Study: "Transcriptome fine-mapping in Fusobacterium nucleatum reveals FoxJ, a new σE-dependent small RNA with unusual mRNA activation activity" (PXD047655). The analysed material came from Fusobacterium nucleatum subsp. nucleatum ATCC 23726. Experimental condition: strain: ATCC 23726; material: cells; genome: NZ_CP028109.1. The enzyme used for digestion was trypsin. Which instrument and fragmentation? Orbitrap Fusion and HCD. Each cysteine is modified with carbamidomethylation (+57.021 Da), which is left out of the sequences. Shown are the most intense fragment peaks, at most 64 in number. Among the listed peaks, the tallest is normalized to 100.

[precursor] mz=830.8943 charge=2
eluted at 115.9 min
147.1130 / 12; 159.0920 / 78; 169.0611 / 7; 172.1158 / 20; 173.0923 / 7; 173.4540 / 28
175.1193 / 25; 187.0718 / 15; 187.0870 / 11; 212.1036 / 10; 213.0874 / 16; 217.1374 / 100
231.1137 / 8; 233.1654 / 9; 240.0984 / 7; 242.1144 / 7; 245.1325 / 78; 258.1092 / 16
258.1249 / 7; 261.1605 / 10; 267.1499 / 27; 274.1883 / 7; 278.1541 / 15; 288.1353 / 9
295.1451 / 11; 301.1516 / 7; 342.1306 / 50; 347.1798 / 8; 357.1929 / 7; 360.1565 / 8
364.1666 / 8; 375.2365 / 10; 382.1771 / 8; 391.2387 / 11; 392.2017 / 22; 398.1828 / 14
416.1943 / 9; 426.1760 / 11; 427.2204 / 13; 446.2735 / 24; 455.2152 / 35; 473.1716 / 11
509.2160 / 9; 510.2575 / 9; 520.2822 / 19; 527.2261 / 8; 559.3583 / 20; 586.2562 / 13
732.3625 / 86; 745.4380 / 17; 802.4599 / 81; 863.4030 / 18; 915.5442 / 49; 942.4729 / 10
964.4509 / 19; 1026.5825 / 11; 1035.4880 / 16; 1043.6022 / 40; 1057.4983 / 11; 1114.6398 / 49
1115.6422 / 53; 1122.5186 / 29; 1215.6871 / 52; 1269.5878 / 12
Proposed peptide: MLFFSATMPDEIMK
Confidence: 99%
Molecular formula: C75H117N15O21S3 | Calculated mass: 1659.7711 Da | Mass error: +1.8 ppm | Intensity explained: 39% | Cleavages seen: 11 of 13 | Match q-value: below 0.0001 | Protein match: RNA helicase (HMPREF0397_1226, D5RDE1) | Protein positions: 184-197 | Neutral mass: 1659.774 Da
Annotation:
147.1130,y1
217.1374,a2
245.1325,b2
278.1541,y2
342.1306,int. PDE
364.1666,int. FFS-18
382.1771,int. FFS
391.2387,y3
392.2017,b3
455.2152,int. PDEI
473.1716,int. MPDE
520.2822,y4
586.2562,int. PDEIM
732.3625,y6
863.4030,y7
964.4509,y8
1035.4880,y9
1122.5186,y10
1269.5878,y11
Probable second peptide in the scan: EGAWTAQLGWIATVR, charge 2, m/z 829.94; its peaks: y1 175.1193, b2 187.0718, b3 258.1092, y2 274.1883, y3 375.2365, y4 446.2735, y5 559.3583, y6 745.4380, y7 802.4599, y8 915.5442, y9 1043.6022, y10 1114.6398, y11 1215.6871